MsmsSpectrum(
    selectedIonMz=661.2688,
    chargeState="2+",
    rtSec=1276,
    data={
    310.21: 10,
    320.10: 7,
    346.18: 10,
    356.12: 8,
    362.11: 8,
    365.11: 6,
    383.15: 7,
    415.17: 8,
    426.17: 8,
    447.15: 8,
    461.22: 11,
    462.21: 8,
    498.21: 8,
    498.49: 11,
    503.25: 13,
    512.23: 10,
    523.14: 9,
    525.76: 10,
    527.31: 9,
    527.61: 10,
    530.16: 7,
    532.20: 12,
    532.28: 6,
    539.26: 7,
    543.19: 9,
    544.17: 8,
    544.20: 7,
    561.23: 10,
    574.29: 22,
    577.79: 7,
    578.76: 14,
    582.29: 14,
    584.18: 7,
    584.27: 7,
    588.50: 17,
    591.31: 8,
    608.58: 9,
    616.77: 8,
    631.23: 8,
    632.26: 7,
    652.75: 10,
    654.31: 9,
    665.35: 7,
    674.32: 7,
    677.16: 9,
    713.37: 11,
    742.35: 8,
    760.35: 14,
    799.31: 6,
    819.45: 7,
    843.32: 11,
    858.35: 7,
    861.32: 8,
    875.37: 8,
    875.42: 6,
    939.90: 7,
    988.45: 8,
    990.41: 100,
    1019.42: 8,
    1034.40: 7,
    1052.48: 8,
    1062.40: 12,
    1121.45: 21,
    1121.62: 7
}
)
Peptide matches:
  EAMDDGEIDGNR (confidence 99%)
Molecular formula: C50H80N16O24S
Monoisotopic mass: 1320.5252 Da
Precursor mass error: -1.6 ppm
Bond coverage: 7 of 11
Neutral mass: 1320.523 Da
Assigned peaks:
* 346.18 = y3
* 574.29 = y5
* 760.35 = y7
* 875.37 = y8
* 990.41 = y9
* 1121.45 = y10
* 561.23 = y10++
* 447.15 = b4
* 861.32 = b8
* 742.35 = y7-H2O
* 858.35 = y8-NH3
* 544.17 = b5-H2O
* 843.32 = b8-H2O
* 652.75 = precursor-NH3++

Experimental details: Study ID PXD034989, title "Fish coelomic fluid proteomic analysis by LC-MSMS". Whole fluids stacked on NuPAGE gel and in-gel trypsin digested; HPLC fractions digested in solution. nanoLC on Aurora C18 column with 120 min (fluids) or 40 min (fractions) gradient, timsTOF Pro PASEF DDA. For digestion, trypsin was used. Acquired on timsTOF Pro.